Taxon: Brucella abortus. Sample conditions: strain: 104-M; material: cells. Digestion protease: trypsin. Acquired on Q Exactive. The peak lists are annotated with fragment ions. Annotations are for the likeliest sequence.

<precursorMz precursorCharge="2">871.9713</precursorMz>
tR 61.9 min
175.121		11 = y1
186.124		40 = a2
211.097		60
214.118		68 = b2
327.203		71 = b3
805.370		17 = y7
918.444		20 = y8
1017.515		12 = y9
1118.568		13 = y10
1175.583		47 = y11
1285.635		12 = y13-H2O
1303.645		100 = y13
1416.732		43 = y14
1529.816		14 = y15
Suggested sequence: NVLIGAGTVLSVDDVDR
Certainty: confident
Modified residues: none
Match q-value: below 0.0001
Source protein: 2-dehydro-3-deoxyphosphogalactonate aldolase, hypothetical (BruAb2_0295, Q579F5)
Organism: Brucella abortus